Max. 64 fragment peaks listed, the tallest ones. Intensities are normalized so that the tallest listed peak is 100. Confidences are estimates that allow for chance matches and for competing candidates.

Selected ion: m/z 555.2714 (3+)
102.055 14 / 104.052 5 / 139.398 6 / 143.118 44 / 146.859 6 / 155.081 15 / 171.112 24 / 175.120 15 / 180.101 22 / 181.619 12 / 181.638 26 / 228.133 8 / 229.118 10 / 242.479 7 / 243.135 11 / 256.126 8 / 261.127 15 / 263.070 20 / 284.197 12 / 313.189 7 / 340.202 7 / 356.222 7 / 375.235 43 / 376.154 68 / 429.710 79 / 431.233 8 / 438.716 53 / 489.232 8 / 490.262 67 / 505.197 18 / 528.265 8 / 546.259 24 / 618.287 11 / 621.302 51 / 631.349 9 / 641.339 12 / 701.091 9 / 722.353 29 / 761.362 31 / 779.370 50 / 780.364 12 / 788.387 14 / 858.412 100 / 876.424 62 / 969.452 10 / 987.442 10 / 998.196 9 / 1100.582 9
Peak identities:
- y1, 175.12
- y3, 375.24
- y4, 490.26
- y5, 621.30
- y6, 722.35
- y7, 779.37
- y8, 876.42
- y8++, 438.72
- b2, 171.11
- b3, 284.20
- b4, 431.23
- b5, 546.26
- b7, 788.39
- y7-H2O, 761.36
- y8-H2O, 858.41
- y8-H2O++, 429.71
- b6-H2O, 641.34
- a2, 143.12
- PG internal, 155.08
- DL internal, 229.12
- LE internal, 243.14
- LM[Oxidation] internal, 261.13
- M[Oxidation]D internal, 263.07
- LM[Oxidation]D internal, 376.15
- M[Oxidation]DLE internal, 505.20
- imm(E), 102.06
- imm(M), 104.05
Peptide: AVLM[Oxidation]DLEPGTMDSLR - fair, 65%; or AVLM[Oxidation]DLEPGTMDSIR - speculative, 30%

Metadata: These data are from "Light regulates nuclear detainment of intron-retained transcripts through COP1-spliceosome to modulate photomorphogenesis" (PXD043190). Material from Arabidopsis thaliana was analysed. Protease: trypsin. Data were collected with HCD fragmentation on Orbitrap Fusion.